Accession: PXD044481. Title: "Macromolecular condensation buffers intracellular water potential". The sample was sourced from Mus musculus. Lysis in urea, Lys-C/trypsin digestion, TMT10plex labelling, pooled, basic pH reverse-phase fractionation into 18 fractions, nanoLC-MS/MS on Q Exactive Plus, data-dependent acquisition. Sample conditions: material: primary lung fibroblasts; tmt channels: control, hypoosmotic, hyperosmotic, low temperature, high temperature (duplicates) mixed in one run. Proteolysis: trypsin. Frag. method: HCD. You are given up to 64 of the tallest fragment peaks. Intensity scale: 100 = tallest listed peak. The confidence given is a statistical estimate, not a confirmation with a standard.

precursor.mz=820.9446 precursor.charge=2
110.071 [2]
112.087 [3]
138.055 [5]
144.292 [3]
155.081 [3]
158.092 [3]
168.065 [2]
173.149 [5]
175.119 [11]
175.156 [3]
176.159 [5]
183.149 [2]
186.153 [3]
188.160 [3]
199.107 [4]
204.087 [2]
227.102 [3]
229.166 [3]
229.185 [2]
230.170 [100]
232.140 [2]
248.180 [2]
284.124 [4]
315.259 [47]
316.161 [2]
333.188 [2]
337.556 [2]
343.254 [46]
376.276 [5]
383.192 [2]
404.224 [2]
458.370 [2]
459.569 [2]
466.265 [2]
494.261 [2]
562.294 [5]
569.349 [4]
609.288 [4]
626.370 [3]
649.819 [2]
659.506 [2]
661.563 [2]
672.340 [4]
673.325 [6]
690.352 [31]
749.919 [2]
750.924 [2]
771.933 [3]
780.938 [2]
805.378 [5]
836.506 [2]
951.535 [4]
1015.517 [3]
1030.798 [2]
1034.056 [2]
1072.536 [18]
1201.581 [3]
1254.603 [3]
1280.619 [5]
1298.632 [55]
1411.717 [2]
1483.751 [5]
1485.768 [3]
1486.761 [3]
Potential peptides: {"[+229.1629]-IPEGPIDQGTATGR": "99%"}
Formula: C67[13C]4H118N19[15N]O24
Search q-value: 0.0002
Source protein: Alpha-(1,6)-fucosyltransferase (Fut8, Q9WTS2)
Species: Mus musculus
Measured neutral mass: 1639.875 Da
Fragment matches:
175.119: y1
232.140: y2
333.188: y3
404.224: y4
562.294: y6
690.352: y7
805.378: y8
1015.517: y10
1072.536: y11
1201.581: y12
1298.632: y13
649.819: y13++
343.254: b1
569.349: b3
626.370: b4
836.506: b6
951.535: b7
158.092: y1-NH3
316.161: y3-NH3
672.340: y7-H2O
673.325: y7-NH3
1280.619: y13-H2O
315.259: a1
155.081: internal GP
199.107: internal PE-CO
227.102: internal PE
284.124: internal PEG
383.192: internal GPID
494.261: internal PEGPI
609.288: internal PEGPID
112.087: R-NH3 immonium
230.170: cleaved tag